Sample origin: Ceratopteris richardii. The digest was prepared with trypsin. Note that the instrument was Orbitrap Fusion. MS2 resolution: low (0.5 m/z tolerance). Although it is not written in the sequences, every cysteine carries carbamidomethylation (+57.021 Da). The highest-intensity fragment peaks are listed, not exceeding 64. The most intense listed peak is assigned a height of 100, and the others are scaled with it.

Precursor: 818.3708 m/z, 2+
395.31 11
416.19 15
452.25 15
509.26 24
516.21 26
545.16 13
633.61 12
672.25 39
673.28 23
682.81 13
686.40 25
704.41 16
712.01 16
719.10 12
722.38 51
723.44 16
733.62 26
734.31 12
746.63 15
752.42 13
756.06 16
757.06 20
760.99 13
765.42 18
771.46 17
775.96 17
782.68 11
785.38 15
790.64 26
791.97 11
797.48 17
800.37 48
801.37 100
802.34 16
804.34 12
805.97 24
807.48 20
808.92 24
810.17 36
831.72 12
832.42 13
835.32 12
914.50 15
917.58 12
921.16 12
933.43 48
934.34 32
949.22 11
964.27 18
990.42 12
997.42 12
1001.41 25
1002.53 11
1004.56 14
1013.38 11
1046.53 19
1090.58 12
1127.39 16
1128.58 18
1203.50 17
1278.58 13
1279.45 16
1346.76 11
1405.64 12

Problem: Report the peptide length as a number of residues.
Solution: Length: 15 residues.

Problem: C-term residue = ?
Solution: Arginine, written R.

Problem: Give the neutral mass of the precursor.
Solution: 1634.727 Da, found by subtracting 1.00728 from the m/z and multiplying the difference by 2.

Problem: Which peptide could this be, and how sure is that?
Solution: VAFDSDSLEYGGYGR
Conf.: 0.99

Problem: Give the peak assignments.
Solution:
  395.31 y3
  452.25 y4
  509.26 y5
  672.25 y6
  722.38 b7
  723.44 b7 iso1
  801.37 y7
  802.34 y7 iso1
  810.17 p-NH3++
  835.32 b8
  914.50 y8
  964.27 b9
  1001.41 y9
  1002.53 y9 iso1
  1127.39 b10
  1203.50 y11

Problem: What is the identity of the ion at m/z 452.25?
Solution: The peak at m/z 452.25 is the ion y4, which here means the last 4 residues (GYGR), charge 1+.

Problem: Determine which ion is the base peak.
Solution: The peak at m/z 801.37 comes from y7, that is, the last 7 residues (EYGGYGR), charge 1+.

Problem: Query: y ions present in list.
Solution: y3, y4, y5, y6, y7, y8, y9 and y11.

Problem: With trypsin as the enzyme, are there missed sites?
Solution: Zero.